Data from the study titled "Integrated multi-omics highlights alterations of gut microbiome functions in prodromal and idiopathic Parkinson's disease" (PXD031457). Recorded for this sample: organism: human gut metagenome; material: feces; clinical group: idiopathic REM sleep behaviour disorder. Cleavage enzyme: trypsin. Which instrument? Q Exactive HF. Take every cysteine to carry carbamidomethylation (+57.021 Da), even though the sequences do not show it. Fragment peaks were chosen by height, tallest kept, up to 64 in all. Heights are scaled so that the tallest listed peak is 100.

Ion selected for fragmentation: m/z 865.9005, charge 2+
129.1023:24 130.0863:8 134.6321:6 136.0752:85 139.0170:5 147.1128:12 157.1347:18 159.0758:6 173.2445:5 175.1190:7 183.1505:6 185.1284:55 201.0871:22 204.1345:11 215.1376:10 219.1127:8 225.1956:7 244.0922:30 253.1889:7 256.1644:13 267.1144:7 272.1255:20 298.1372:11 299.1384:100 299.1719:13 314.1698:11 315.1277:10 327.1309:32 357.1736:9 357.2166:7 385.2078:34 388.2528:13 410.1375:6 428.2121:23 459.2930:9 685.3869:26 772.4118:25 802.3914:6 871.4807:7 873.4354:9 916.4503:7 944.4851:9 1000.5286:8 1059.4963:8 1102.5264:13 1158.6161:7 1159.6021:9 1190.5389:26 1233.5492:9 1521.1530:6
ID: YYMDGTEVSPEALAGK (prob. 99%)
Formula: C76H115N17O27S | Monoisotopic mass: 1729.7869 Da | Precursor error: -0.3 ppm | Explained intensity: 66% | Bonds covered: 10 of 15 | Residues whose order the peaks leave open: M3-D4, G5-T6, P10-E11, L13-A14
Labelled peaks: 299.1384: a(2), 136.0752: imm(Y), 185.1284: AL internal, 385.2078: EALA internal, 327.1309: b(2), 685.3869: y(7), 772.4118: y(8), 129.1023: y(1)-H2O, 201.0871: EA internal, 157.1347: AL-CO internal, 256.1644: ALA internal, 388.2528: y(4), 147.1128: y(1), 204.1345: y(2), 298.1372: PEA internal, 314.1698: EAL internal, 459.2930: y(5), 130.0863: y(1)-NH3, 1000.5286: y(10), 871.4807: y(9), 1158.6161: y(12), 410.1375: YMD internal, 159.0758: GT internal